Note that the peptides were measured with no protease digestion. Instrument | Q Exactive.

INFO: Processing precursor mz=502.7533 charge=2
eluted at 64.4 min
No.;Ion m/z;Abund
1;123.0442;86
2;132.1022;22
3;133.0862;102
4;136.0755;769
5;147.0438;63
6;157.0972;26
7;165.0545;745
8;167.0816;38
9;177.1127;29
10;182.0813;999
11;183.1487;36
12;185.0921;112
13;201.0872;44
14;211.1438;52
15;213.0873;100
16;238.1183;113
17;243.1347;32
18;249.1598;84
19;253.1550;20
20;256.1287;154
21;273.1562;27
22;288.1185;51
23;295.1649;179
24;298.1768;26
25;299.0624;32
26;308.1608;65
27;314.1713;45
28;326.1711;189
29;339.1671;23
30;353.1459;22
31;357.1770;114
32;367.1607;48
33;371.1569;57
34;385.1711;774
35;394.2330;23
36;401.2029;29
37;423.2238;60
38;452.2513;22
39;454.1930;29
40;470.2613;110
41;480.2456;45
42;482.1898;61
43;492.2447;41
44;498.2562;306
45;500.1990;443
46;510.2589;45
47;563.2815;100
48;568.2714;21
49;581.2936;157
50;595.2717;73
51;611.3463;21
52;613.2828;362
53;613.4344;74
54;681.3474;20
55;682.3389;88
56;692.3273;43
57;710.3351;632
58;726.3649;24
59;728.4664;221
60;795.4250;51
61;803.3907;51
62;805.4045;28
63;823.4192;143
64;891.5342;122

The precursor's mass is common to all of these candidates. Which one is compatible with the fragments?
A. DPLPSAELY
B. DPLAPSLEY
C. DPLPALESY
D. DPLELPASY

The answer is A, DPLPSAELY. Number of matched b and y ions: 9 for A, 5 for B, 5 for C and 4 for D.

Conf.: 0.99
Peaks accounted for: 136.0755 is immonium Y, 182.0813 is y1, 183.1487 is internal PL-28, 185.0921 is a2, 201.0872 is internal AE, 211.1438 is internal PL, 213.0873 is b2, 238.1183 is internal PSA-18, 243.1347 is internal EL, 256.1287 is internal PSA, 288.1185 is internal SAE, 295.1649 is y2, 298.1768 is a3, 308.1608 is b3-18, 314.1713 is internal AEL, 326.1711 is b3, 385.1711 is internal PSAE, 401.2029 is internal SAEL, 423.2238 is b4, 492.2447 is b5-18, 498.2562 is internal PSAEL, 510.2589 is b5, 563.2815 is b6-18, 581.2936 is b6, 682.3389 is a7, 692.3273 is b7-18, 710.3351 is b7, 795.4250 is a8, 805.4045 is b8-18, 823.4192 is b8